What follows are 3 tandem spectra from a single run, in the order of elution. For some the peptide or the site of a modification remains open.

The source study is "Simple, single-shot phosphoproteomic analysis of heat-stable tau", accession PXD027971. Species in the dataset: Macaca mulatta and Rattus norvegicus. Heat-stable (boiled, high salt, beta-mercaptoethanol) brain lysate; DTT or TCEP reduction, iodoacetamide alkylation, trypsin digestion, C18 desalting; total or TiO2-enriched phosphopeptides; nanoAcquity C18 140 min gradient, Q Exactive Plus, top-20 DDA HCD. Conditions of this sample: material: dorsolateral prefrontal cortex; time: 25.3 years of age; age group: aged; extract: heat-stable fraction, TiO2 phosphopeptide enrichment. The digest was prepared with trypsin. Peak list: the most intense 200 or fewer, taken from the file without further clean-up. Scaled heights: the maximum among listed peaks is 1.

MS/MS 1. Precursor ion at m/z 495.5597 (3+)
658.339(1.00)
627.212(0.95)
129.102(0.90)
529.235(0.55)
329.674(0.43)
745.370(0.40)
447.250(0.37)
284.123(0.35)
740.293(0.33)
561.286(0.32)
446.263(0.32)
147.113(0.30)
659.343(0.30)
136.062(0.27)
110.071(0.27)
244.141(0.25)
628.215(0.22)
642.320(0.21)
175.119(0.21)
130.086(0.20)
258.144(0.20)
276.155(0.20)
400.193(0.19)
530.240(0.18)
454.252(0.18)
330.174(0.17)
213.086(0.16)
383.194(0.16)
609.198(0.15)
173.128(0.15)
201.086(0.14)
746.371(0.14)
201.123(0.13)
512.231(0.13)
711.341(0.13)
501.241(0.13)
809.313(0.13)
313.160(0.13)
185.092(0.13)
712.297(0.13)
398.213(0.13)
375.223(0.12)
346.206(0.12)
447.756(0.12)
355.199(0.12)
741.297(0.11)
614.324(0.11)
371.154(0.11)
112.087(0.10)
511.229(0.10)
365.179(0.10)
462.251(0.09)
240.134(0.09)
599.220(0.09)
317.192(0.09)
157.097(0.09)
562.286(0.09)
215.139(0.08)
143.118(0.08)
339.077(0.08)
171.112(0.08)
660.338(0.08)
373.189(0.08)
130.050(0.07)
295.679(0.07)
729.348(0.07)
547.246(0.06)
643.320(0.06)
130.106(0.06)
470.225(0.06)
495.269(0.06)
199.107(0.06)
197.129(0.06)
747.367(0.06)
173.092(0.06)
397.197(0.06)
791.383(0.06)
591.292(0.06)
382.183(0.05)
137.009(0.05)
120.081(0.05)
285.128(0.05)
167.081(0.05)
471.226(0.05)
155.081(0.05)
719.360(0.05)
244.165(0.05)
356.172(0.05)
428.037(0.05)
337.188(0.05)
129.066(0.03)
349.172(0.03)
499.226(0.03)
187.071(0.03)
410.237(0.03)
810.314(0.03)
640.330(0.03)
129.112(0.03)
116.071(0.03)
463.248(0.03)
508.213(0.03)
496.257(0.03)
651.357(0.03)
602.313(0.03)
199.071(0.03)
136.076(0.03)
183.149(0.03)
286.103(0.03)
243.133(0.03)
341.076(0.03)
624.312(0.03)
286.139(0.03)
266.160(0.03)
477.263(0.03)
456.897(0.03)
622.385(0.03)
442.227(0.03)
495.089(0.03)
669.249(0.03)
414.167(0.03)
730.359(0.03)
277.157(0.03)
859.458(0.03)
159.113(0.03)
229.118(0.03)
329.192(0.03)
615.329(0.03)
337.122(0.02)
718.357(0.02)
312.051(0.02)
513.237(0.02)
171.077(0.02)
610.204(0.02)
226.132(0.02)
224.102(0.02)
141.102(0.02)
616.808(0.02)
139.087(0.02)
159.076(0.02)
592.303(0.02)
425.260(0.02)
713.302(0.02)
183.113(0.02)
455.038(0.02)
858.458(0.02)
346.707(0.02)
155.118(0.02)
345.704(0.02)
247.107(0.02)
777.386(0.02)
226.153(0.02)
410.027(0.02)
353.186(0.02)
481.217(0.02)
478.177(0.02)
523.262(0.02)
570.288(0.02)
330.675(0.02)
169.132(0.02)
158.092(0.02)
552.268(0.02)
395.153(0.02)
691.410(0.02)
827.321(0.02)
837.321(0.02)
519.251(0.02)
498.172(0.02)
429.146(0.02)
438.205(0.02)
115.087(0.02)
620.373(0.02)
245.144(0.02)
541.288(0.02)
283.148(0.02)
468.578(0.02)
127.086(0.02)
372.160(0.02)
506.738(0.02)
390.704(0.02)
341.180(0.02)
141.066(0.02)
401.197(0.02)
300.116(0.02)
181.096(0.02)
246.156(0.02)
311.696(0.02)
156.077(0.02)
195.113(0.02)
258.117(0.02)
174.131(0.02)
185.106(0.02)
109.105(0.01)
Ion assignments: 147.113 (y1) | 276.155 (y2) | 375.223 (y3) | 446.263 (y4) | 561.286 (y5) | 658.339 (y6) | 329.674 (y6^2) | 745.370 (y7) | 373.189 (y7^2) | 858.458 (y8) | 244.141 (b2) | 498.172 (b4) | 627.212 (b5) | 740.293 (b6) | 827.321 (b7) | 414.167 (b7^2) | 129.102 (y1-H2O) | 130.086 (y1-NH3) | 258.144 (y2-H2O) | 640.330 (y6-H2O) | 226.132 (b2-H2O) | 313.160 (b3-H3PO4) | 400.193 (b4-H3PO4) | 529.235 (b5-H3PO4) | 609.198 (b5-H2O) | 642.320 (b6-H3PO4) | 729.348 (b7-H3PO4) | 809.313 (b7-H2O) | 365.179 (b7-H3PO4^2) | 506.738 (b10-H3PO4^2) | 129.112 (a1) | 599.220 (a5) | 712.297 (a6) | 143.118 (int(AV-CO)) | 157.097 (int(SP-CO)) | 159.076 (int(DA-CO)) | 167.081 (int(SP-H2O)) | 171.112 (int(AV)) | 173.128 (int(LS-CO)) | 183.113 (int(LS-H2O)) | 185.092 (int(SP)) | 187.071 (int(DA)) | 201.123 (int(LS)) | 213.086 (int(PD)) | 215.139 (int(EL-CO)) | 229.118 (int(VE)) | 243.133 (int(EL)) | 284.123 (int(PDA)) | 286.139 (int(DAV)) | 300.116 (int(SPD)) | 371.154 (int(SPDA)) | 383.194 (int(PDAV)) | 512.231 (int(PDAVE)) | 112.087 (Imm-R-NH3) | 174.131 (int(LS-CO) M+1) | 245.144 (b2 M+1) | 277.157 (y2 M+1) | 285.128 (int(PDA) M+1) | 330.174 (y6^2 M+1) | 330.675 (y6^2 M+2) | 372.160 (int(SPDA) M+1) | 401.197 (b4-H3PO4 M+1) | 513.237 (int(PDAVE) M+1) | 530.240 (b5-H3PO4 M+1) | 562.286 (y5 M+1) | 610.204 (b5-H2O M+1) | 628.215 (b5 M+1) | 643.320 (b6-H3PO4 M+1) | 659.343 (y6 M+1) | 713.302 (a6 M+1) | 741.297 (b6 M+1) | 746.371 (y7 M+1) | 747.367 (y7 M+2) | 810.314 (b7-H2O M+1)
Interpretation: RSS(+79.97)SELSPDAVEK (80%); else RSSS(+79.97)ELSPDAVEK (10%); else RS(+79.97)SSELSPDAVEK (10%)
The fragments leave the site open.

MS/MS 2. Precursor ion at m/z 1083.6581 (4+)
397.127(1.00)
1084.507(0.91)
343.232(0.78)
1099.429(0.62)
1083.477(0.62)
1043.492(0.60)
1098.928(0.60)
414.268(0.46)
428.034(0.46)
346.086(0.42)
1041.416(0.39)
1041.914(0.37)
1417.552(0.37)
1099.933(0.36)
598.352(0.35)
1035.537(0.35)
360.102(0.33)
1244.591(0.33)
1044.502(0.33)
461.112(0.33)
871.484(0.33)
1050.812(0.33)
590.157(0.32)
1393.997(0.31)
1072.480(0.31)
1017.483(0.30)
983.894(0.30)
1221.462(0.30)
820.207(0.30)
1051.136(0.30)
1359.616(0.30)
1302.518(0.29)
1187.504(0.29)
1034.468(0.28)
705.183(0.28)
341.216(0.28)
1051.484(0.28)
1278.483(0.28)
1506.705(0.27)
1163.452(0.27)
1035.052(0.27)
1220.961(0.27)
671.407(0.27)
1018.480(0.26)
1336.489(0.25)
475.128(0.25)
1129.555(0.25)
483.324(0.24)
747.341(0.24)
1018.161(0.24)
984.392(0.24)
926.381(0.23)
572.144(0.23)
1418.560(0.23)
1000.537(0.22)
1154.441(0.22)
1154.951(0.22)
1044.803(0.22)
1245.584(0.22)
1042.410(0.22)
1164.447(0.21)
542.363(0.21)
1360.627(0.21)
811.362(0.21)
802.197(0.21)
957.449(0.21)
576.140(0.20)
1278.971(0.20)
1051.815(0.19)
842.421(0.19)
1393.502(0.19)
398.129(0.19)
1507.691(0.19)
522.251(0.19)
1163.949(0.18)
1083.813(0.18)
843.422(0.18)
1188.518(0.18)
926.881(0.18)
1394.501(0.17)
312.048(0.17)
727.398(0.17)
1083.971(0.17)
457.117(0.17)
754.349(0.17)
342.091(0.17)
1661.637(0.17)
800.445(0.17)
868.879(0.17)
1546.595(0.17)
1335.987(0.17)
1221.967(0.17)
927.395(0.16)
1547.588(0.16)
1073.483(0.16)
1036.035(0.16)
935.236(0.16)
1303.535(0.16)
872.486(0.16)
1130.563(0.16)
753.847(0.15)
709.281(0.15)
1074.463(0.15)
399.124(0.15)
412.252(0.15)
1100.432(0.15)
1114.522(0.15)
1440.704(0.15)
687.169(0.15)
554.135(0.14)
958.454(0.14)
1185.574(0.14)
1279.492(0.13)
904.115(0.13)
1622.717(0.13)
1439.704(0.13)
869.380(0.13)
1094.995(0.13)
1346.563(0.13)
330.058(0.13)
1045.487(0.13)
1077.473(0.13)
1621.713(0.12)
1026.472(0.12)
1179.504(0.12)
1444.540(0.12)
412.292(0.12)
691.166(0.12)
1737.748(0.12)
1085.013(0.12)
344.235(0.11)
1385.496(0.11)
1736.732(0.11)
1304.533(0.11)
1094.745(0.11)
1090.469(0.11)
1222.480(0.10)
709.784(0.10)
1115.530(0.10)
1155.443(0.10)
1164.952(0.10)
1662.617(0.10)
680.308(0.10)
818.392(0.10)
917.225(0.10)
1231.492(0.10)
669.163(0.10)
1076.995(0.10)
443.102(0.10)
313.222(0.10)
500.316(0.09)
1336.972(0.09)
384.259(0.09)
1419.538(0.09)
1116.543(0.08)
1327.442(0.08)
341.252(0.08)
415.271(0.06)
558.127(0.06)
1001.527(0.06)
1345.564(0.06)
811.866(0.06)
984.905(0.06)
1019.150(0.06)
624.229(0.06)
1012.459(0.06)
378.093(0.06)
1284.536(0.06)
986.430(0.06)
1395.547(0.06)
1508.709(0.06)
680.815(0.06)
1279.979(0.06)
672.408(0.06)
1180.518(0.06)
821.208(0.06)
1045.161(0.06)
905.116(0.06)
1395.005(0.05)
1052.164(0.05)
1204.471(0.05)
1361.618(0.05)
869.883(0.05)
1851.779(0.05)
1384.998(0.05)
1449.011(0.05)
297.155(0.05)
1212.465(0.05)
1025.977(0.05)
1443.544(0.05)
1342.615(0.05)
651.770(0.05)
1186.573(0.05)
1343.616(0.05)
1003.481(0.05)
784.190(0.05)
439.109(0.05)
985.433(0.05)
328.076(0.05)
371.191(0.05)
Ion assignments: 343.232 (y3) | 414.268 (y4) | 542.363 (y5) | 671.407 (y6) | 800.445 (y7) | 871.484 (y8) | 1000.537 (y9) | 1129.555 (y10) | 1244.591 (y11) | 1359.616 (y12) | 680.308 (y12^2) | 1506.705 (y13) | 753.847 (y13^2) | 1621.713 (y14) | 811.362 (y14^2) | 1736.732 (y15) | 868.879 (y15^2) | 1851.779 (y16) | 926.381 (y16^2) | 983.894 (y17^2) | 1041.416 (y18^2) | 1098.928 (y19^2) | 1163.452 (y20^2) | 1220.961 (y21^2) | 1278.483 (y22^2) | 1335.987 (y23^2) | 1393.502 (y24^2) | 341.252 (b3) | 412.292 (b4) | 483.324 (b5) | 598.352 (b6) | 727.398 (b7) | 842.421 (b8) | 957.449 (b9) | 1072.480 (b10) | 1187.504 (b11) | 1302.518 (b12) | 651.770 (b12^2) | 1417.552 (b13) | 709.281 (b13^2) | 1546.595 (b14) | 1661.637 (b15) | 1342.615 (y12-NH3) | 1154.441 (y20-H2O^2) | 1212.465 (y21-NH3^2) | 1384.998 (y24-NH3^2) | 1449.011 (y25-H2O^2) | 1284.536 (b12-H2O) | 1444.540 (precursor^3) | 313.222 (int(KLA)) | 342.091 (int(DED-H2O)) | 346.086 (int(DDD)) | 360.102 (int(DED)) | 371.191 (int(LAAD)) | 384.259 (int(KLAA)) | 461.112 (int(DDDD)) | 475.128 (int(DEDD)) | 344.235 (y3 M+1) | 415.271 (y4 M+1) | 672.408 (y6 M+1) | 680.815 (y12^2 M+1) | 709.784 (b13^2 M+1) | 754.349 (y13^2 M+1) | 811.866 (y14^2 M+1) | 843.422 (b8 M+1) | 869.380 (y15^2 M+1) | 869.883 (y15^2 M+2) | 872.486 (y8 M+1) | 926.881 (y16^2 M+1) | 958.454 (b9 M+1) | 984.392 (y17^2 M+1) | 1041.914 (y18^2 M+1) | 1042.410 (y18^2 M+2) | 1073.483 (b10 M+1) | 1099.429 (y19^2 M+1) | 1099.933 (y19^2 M+2) | 1100.432 (y19^2 M+3) | 1130.563 (y10 M+1) | 1154.951 (y20-H2O^2 M+1) | 1155.443 (y20-H2O^2 M+2) | 1163.949 (y20^2 M+1) | 1164.447 (y20^2 M+2) | 1164.952 (y20^2 M+3) | 1221.462 (y21^2 M+1) | 1221.967 (y21^2 M+2) | 1245.584 (y11 M+1) | 1336.489 (y23^2 M+1) | 1343.616 (y12-NH3 M+1) | 1360.627 (y12 M+1) | 1385.496 (y24-NH3^2 M+1) | 1393.997 (y24^2 M+1) | 1394.501 (y24^2 M+2) | 1395.005 (y24^2 M+3) | 1418.560 (b13 M+1) | 1547.588 (b14 M+1) | 1622.717 (y14 M+1) | 1737.748 (y15 M+1)
Interpretation: VKLAADEDDDDDDEDDDDEDDDDDDFDDEEAEEKAPVK (99%)
Modified residues: none
Error: +1.7 ppm
Cleavages seen: 33 of 37

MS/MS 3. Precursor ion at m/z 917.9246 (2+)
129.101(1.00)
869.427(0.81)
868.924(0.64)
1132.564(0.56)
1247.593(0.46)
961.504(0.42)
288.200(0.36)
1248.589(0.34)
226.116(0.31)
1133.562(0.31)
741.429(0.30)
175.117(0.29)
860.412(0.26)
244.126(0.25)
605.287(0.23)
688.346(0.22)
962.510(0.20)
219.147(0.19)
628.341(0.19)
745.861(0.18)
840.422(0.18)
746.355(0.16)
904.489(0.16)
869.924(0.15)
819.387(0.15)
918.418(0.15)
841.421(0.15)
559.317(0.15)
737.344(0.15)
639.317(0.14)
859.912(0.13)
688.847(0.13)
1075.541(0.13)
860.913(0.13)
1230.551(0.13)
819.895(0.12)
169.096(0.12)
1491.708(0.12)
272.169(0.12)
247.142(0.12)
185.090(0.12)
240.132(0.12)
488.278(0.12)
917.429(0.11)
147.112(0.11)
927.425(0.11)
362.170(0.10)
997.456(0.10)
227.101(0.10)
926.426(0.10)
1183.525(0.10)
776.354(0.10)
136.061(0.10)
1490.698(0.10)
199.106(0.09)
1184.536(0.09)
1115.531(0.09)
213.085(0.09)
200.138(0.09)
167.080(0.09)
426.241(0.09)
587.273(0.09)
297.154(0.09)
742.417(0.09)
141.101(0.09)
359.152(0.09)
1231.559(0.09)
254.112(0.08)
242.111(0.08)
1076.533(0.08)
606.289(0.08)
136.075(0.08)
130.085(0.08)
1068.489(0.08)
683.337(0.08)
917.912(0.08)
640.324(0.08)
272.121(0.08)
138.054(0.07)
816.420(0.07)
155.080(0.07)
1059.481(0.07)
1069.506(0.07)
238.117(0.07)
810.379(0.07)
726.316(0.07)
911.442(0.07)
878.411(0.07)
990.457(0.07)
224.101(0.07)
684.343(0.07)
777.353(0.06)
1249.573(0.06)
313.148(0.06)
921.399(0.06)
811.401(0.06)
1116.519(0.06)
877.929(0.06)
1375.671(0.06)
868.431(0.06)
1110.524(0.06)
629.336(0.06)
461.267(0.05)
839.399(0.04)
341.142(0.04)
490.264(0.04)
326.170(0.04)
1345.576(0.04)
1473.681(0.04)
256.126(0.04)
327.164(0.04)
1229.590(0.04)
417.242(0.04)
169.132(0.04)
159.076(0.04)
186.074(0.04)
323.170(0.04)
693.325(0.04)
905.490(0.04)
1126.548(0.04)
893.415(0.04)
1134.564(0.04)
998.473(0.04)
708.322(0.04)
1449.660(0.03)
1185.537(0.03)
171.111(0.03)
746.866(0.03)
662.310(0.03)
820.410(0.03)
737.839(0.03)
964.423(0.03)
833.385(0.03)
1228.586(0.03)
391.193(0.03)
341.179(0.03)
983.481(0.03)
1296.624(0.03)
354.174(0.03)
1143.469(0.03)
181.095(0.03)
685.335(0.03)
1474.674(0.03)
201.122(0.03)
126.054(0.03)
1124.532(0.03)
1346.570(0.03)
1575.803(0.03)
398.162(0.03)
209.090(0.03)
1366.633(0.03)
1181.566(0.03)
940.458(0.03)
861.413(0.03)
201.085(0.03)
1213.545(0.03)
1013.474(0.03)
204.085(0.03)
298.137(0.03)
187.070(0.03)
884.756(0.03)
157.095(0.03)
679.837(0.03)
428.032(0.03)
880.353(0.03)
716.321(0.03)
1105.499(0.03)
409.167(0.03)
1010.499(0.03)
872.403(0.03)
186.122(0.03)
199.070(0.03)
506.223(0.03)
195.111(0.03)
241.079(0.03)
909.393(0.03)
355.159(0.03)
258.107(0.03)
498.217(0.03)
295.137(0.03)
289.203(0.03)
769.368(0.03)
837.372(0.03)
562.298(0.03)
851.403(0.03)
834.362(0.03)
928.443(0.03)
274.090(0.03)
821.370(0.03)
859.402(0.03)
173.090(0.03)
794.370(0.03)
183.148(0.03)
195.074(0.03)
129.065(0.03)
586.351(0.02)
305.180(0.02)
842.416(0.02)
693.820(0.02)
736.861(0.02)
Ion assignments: 175.117 (y1) | 288.200 (y2) | 417.242 (y3) | 488.278 (y4) | 559.317 (y5) | 726.316 (y6) | 839.399 (y7) | 1059.481 (y9) | 587.273 (y10^2) | 1230.551 (y11) | 1345.576 (y12) | 1473.681 (y13) | 737.344 (y13^2) | 247.142 (b2) | 362.170 (b3) | 490.264 (b4) | 605.287 (b5) | 662.310 (b6) | 776.354 (b7) | 833.385 (b8) | 628.341 (y6-H3PO4) | 741.429 (y7-H3PO4) | 904.489 (y8-H3PO4) | 961.504 (y9-H3PO4) | 1075.541 (y10-H3PO4) | 1132.564 (y11-H3PO4) | 1247.593 (y12-H3PO4) | 1375.671 (y13-H3PO4) | 688.346 (y13-H3PO4^2) | 1490.698 (y14-H3PO4) | 745.861 (y14-H3PO4^2) | 819.387 (y15-H3PO4^2) | 1249.573 (b12-H3PO4) | 1449.660 (b14-H3PO4) | 219.147 (a2) | 868.924 (precursor-H3PO4^2) | 909.393 (precursor-NH3^2) | 917.912 (precursor^2) | 173.090 (int(AE-CO)) | 201.085 (int(AE)) | 244.126 (int(DK)) | 254.112 (int(AAE-H2O)) | 272.121 (int(AAE)) | 359.152 (int(DKD)) | 391.193 (int(FDK)) | 506.223 (int(FDKD)) | 136.075 (Imm-Y) | 289.203 (y2 M+1) | 606.289 (b5 M+1) | 688.847 (y13-H3PO4^2 M+1) | 737.839 (y13^2 M+1) | 777.353 (b7 M+1) | 819.895 (y15-H3PO4^2 M+1) | 869.427 (precursor-H3PO4^2 M+1) | 869.924 (precursor-H3PO4^2 M+2) | 905.490 (y8-H3PO4 M+1) | 918.418 (precursor^2 M+1) | 962.510 (y9-H3PO4 M+1) | 1133.562 (y11-H3PO4 M+1) | 1134.564 (y11-H3PO4 M+2) | 1231.559 (y11 M+1) | 1248.589 (y12-H3PO4 M+1) | 1346.570 (y12 M+1) | 1474.674 (y13 M+1) | 1491.708 (y14-H3PO4 M+1)
Interpretation: VFDKDGNGYIS(+79.97)AAELR (99%)
Modified residues: phosphorylation on S11
Error: +2.6 ppm
Cleavages seen: 14 of 15